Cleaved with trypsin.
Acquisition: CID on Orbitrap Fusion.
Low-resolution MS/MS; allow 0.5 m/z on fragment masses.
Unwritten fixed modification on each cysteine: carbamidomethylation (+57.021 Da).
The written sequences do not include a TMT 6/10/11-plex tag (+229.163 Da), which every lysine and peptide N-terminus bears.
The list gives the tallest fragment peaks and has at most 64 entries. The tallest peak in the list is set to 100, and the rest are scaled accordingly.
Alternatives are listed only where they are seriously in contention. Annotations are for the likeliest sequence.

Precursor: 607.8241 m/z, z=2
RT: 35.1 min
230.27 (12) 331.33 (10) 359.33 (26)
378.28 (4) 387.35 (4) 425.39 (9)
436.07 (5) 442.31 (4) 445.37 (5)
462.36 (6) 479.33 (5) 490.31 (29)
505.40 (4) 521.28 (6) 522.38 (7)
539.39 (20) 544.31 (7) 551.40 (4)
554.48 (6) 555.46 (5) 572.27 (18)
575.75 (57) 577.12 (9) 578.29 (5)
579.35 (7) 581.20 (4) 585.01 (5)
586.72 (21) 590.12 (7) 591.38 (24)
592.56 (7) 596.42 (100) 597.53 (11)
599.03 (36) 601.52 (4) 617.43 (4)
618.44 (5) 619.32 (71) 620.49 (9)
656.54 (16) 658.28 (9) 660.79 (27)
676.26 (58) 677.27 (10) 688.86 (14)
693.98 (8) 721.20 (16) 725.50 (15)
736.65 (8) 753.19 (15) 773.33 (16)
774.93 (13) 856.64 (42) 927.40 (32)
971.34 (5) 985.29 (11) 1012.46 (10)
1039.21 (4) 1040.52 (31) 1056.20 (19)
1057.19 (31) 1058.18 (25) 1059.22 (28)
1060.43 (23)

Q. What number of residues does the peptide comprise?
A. Number of residues: 9.

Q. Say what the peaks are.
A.
a1: 331.33
b1: 359.33
y4-NH3: 425.39
y4: 442.31
a2: 462.36
b2: 490.31
y5-NH3: 522.38
y5: 539.39
y6-NH3: 579.35
a3: 591.38
y6: 596.42
y6+i: 597.53
precursor-H2O(2+): 599.03
b3-H2O: 601.52
b3: 619.32
b3+i: 620.49
b4-H2O: 658.28
b4: 676.26
b4+i: 677.27
y7: 725.50
b5: 773.33
y8: 856.64
b7: 927.40
b8: 1040.52

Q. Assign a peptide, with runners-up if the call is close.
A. EMEGPPGLR (99%)

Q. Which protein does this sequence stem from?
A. GDH/6PGL endoplasmic bifunctional protein (H6PD, O95479), residues 429 to 437.

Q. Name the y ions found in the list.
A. y4, y5, y6, y7 and y8.

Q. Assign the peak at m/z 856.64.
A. Ion: y8. m/z: 856.64. Corresponds to the last 8 residues (MEGPPGLR), charge 1+.

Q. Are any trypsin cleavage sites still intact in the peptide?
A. None present.